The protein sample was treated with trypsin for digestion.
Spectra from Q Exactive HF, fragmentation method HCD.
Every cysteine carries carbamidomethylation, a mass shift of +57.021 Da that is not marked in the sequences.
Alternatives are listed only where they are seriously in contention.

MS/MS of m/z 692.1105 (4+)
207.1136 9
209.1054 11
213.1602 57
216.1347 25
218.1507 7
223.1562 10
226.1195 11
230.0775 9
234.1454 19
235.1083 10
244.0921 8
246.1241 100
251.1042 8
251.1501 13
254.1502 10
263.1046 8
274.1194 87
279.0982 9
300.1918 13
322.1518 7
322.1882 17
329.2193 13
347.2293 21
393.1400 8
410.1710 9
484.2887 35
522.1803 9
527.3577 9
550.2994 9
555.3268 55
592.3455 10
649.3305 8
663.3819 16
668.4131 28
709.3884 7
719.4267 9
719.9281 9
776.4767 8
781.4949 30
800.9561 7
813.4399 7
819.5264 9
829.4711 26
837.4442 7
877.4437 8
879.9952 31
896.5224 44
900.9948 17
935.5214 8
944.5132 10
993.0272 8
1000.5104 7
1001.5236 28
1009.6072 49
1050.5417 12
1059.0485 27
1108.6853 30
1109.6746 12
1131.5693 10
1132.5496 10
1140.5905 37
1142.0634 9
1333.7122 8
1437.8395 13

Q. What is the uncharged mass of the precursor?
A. It comes to 2764.413 Da, via (m/z − 1.00728) × 4.

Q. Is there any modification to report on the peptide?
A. None.

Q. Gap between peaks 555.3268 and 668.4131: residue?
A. Delta = 113.0863; match: leucine or isoleucine (L/I) (residue mass 113.0841).

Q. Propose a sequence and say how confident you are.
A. LVSWYDNETGYSNKVLDLIAHISK
Estimated probability: 99%

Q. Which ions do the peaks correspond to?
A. 234.1454 [y2], 347.2293 [y3], 484.2887 [y4], 555.3268 [y5], 668.4131 [y6], 781.4949 [y7], 896.5224 [y8], 1009.6072 [y9], 1108.6853 [y10], 1437.8395 [y13], 719.4267 [y13++], 800.9561 [y14++], 829.4711 [y15++], 879.9952 [y16++], 944.5132 [y17++], 1059.0485 [y19++], 1140.5905 [y20++], 213.1602 [b2], 300.1918 [b3], 649.3305 [b5], 216.1347 [y2-H2O], 329.2193 [y3-H2O], 993.0272 [y18-NH3++], 1050.5417 [y19-NH3++], 1131.5693 [y20-H2O++], 209.1054 [internal-AH], 223.1562 [internal-HI-CO], 230.0775 [internal-DN], 244.0921 [internal-NE], 246.1241 [internal-SW-CO], 251.1042 [internal-YS], 251.1501 [internal-HI], 274.1194 [internal-SW], 279.0982 [internal-YD], 322.1882 [internal-IAH], 393.1400 [internal-YDN], 522.1803 [internal-YDNE], 719.9281 [y13++ iso1]

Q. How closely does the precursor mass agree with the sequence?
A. A theoretical m/z of 692.1091 puts the error at +2.1 ppm.

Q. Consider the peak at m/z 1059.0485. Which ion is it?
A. The ion observed at m/z 1059.0485 is y19++. It represents the last 19 residues (DNETGYSNKVLDLIAHISK), charge 2+.